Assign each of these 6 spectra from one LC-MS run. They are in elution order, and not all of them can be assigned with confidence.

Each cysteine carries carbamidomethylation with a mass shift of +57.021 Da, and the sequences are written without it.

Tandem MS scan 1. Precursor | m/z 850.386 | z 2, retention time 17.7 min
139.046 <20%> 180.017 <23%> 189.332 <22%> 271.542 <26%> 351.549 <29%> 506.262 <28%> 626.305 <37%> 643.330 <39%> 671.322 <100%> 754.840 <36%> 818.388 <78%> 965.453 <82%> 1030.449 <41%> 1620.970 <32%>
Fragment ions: 671.322: b6; 965.453: y9-CH4SO; 643.330: a6; 818.388: p-CH4SO++
Peptide matches:
1. KGFNSHPM(ox)NHGGSWK (0.60)
Observed mass: 1698.757 Da

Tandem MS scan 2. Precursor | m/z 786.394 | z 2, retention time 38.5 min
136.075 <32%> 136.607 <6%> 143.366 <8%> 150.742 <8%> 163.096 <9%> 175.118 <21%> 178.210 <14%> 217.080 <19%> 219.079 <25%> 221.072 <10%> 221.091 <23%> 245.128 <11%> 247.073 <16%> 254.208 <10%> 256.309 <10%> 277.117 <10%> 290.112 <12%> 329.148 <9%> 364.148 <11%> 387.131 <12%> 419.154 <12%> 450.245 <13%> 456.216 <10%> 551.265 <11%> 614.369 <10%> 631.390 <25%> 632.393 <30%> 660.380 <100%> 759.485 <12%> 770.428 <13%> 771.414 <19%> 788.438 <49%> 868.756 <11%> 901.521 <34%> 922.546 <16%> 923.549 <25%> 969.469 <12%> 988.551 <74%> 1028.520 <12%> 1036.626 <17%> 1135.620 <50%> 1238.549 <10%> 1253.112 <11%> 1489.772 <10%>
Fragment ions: 175.118: y1 +R; 450.245: y3 +FQ; 660.380: y5 +PI; 788.438: y6 +Q; 901.521: y7 +I; 988.551: y8 +S; 1135.620: y9 +F; 221.091: b2 +YG; 771.414: y6-NH3; 290.112: b3-H2O; 419.154: b4-H2O; 217.080: int. SE; 277.117: int. EF; 364.148: int. SEF; 136.075: imm Y
Peptide matches:
1. YGSEFSIQPIFQR (0.99)
Calculated mass: 1570.7780 Da; Observed mass: 1570.773 Da

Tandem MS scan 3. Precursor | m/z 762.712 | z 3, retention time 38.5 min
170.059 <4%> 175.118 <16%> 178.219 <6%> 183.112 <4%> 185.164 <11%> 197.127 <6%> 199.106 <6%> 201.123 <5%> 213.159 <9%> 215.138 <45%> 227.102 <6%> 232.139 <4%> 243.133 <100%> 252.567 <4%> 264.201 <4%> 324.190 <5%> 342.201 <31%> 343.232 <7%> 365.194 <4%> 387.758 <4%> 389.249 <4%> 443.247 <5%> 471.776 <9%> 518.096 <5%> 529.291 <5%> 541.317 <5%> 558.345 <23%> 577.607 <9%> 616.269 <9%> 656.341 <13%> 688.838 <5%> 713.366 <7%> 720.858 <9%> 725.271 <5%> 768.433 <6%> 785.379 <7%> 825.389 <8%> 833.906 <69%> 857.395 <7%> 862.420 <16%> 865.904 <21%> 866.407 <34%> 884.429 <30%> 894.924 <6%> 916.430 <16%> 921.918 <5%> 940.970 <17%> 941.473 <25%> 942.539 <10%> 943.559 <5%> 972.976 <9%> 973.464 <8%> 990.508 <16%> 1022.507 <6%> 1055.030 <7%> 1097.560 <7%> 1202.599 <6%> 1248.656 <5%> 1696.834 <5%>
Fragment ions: 175.118: y1 +R; 558.345: y4 +LNR; 942.539: y8; 471.776: y8++; 529.291: y9++ +D; 865.904: y15++; 916.430: y16++ +T; 972.976: y17++ +I; 1022.507: y18++ +V; 243.133: b2 +IE; 342.201: b3 +V; 541.317: y4-NH3; 656.341: y5-NH3; 713.366: y6-NH3; 1097.560: y10-NH3; 833.906: y15-CH4SO++; 857.395: y15-NH3++; 884.429: y16-CH4SO++; 940.970: y17-CH4SO++; 990.508: y18-CH4SO++; 324.190: b3-H2O; 215.138: a2; 185.164: int. VI-CO; 199.106: int. TP; 213.159: int. VI; 227.102: int. PE; 443.247: int. EVIT; 866.407: y15++ iso1; 941.473: y17-CH4SO++ iso1
Peptide matches:
1. IEVITPEENM(ox)GDIVGDLNRR (0.90)
Calculated mass: 2285.1322 Da; Observed mass: 2285.114 Da

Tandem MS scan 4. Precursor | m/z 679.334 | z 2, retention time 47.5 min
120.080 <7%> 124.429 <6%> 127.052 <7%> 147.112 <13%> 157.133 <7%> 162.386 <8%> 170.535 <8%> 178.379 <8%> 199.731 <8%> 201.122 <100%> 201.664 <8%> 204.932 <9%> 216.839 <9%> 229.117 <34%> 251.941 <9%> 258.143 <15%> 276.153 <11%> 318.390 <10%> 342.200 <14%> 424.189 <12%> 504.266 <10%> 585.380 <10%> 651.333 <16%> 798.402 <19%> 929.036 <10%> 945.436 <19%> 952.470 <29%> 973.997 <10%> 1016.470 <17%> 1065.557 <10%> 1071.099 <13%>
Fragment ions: 147.112: y1 +K; 276.153: y2 +E; 504.266: y4 +EV; 651.333: y5 +F; 798.402: y6 +F; 945.436: y7 +M(ox); 1016.470: y8 +A; 229.117: b2 +DI; 342.200: b3 +L; 258.143: y2-H2O; 952.470: y8-CH4SO; 1065.557: y9-CH4SO; 201.122: a2; 120.080: imm F
Peptide matches:
1. DILAM(ox)FFEVEK (0.99)
Calculated mass: 1356.6635 Da; Observed mass: 1356.653 Da

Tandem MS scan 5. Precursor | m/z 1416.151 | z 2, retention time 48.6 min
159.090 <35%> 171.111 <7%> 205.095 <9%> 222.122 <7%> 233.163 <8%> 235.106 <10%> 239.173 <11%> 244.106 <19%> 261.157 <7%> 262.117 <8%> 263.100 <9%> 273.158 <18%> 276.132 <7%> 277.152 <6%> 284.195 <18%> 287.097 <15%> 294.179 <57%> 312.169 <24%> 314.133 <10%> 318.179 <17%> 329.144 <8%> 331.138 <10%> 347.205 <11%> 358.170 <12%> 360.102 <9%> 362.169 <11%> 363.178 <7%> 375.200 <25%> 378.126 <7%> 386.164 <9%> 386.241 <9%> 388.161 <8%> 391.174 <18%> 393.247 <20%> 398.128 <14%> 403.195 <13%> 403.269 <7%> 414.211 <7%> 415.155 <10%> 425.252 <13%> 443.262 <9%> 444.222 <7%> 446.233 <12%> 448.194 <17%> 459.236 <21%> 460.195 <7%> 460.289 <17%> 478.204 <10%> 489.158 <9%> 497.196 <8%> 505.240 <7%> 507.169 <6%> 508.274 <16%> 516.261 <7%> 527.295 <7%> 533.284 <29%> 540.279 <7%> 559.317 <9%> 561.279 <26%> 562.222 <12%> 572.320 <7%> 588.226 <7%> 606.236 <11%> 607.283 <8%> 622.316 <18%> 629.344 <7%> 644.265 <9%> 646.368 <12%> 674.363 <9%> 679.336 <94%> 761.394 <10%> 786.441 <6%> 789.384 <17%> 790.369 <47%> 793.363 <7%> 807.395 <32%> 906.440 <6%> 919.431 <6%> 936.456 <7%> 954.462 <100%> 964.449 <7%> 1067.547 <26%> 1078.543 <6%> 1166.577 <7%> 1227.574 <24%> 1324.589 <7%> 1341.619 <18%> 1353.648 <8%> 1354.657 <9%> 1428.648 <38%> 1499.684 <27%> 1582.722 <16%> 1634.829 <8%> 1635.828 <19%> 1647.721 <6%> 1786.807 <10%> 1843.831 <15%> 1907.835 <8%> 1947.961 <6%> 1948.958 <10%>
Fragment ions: 294.179: y2 +FK; 393.247: y3 +V; 508.274: y4 +D; 622.316: y5 +N; 679.336: y6 +G; 807.395: y7 +Q; 954.462: y8 +F; 1067.547: y9 +I; 1227.574: y10 +C; 1341.619: y11 +N; 1428.648: y12 +S; 1499.684: y13 +A; 1907.835: y17; 171.111: b2 +IG; 284.195: b3 +I; 674.363: b6 +FGW; 761.394: b7 +S; 277.152: y2-NH3; 789.384: y7-H2O; 790.369: y7-NH3; 936.456: y8-H2O; 1324.589: y11-NH3; 1582.722: y14-CH4SO; 1786.807: y16-CH4SO; 1843.831: y17-CH4SO; 906.440: b8-H2O; 646.368: a6; 205.095: int. FG; 233.163: int. IF-CO; 244.106: int. GW; 261.157: int. IF; 262.117: int. GGF; 276.132: int. FQ; 287.097: int. GND; 318.179: int. GIF; 329.144: int. NDV; 331.138: int. GWS; 362.169: int. DVF; 375.200: int. GIFG; 386.164: int. GNDV; 388.161: int. NCI; 391.174: int. FGW; 415.155: int. QGND; 478.204: int. FGWS; 159.090: imm W
Peptide matches:
1. IGIFGWSYGGFM(ox)ASNCIFQGNDVFK (0.90)
Calculated mass: 2830.2883 Da; Observed mass: 2830.287 Da
Looks chimeric with: EDDFVYLPTDPLASTSYENILGGNAK, charge 2, m/z 1415.17; its peaks: 360.102: b3; 446.233: y5; 507.169: b4; 559.317: y6; 606.236: b5; 786.441: y8; 1078.543: y10; 1353.648: y13; 1634.829: y16; 1947.961: y19

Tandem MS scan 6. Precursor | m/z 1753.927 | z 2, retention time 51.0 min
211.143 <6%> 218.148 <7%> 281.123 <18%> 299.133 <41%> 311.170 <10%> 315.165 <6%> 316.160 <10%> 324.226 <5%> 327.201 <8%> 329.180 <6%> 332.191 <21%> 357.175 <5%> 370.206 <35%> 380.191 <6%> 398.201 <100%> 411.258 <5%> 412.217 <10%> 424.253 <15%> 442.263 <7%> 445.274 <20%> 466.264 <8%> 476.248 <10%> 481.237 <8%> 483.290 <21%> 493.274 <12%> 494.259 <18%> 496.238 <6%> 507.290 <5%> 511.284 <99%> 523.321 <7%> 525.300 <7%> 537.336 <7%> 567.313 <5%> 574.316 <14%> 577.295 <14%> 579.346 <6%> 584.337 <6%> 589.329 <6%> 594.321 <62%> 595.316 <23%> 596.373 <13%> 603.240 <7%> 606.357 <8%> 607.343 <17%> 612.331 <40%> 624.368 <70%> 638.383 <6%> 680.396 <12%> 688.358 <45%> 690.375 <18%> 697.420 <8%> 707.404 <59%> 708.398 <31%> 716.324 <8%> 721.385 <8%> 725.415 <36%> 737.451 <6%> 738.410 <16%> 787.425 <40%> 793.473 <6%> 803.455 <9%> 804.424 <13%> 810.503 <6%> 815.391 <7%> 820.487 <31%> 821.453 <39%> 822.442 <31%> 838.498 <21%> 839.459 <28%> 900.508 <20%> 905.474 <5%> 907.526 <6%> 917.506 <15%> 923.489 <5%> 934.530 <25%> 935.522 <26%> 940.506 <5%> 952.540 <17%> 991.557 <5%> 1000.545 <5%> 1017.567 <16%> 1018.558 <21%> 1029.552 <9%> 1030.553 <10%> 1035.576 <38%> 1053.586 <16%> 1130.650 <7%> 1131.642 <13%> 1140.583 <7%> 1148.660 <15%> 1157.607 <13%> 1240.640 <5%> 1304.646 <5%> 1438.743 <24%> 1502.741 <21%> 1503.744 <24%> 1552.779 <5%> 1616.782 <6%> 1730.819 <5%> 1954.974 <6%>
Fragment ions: 218.148: y2 +AK; 332.191: y3 +N; 445.274: y4 +L; 574.316: y5 +E; 688.358: y6 +N; 787.425: y7 +V; 900.508: y8 +I; 1029.552: y9 +E; 1157.607: y10 +Q; 1304.646: y11 +M(ox); 1502.741: y13 +PT; 1616.782: y14 +N; 1730.819: y15 +N; 612.331: b6; 725.415: b7 +L; 838.498: b8 +I; 952.540: b9 +N; 1053.586: b10 +T; 315.165: y3-NH3; 1140.583: y10-NH3; 1240.640: y11-CH4SO; 1438.743: y13-CH4SO; 1552.779: y14-CH4SO; 496.238: b5-NH3; 594.321: b6-H2O; 707.404: b7-H2O; 820.487: b8-H2O; 934.530: b9-H2O; 1035.576: b10-H2O; 1148.660: b11-H2O; 584.337: a6; 697.420: a7; 810.503: a8; 281.123: int. PSN-H2O; 299.133: int. PSN; 311.170: int. INT-H2O; 324.226: int. IPL; 327.201: int. NVL; 329.180: int. INT; 357.175: int. NEL; 398.201: int. PSNV; 411.258: int. PLIS; 412.217: int. LPSN; 442.263: int. LINT; 511.284: int. PSNVL; 603.240: int. PTM(ox)QE; 624.368: int. PSNVLI; 716.324: int. PTM(ox)QEI; 1030.553: y9 iso1; 1503.744: y13 iso1
Peptide matches:
1. TLPSNVLINTIPLISSLNNPTM(ox)QEIVNELNAK (0.99)
Calculated mass: 3505.8702 Da; Observed mass: 3505.839 Da

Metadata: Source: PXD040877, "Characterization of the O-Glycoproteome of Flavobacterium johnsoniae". The sample was sourced from Flavobacterium johnsoniae UW101. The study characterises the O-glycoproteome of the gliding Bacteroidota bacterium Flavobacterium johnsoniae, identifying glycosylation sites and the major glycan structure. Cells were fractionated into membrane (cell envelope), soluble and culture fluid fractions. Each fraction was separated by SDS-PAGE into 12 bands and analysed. The sample: strain: UW101; material: soluble fraction; extract: SDS-PAGE gel bands, trypsin digest. For digestion, trypsin was used. Instrument for these spectra: Orbitrap Fusion Lumos.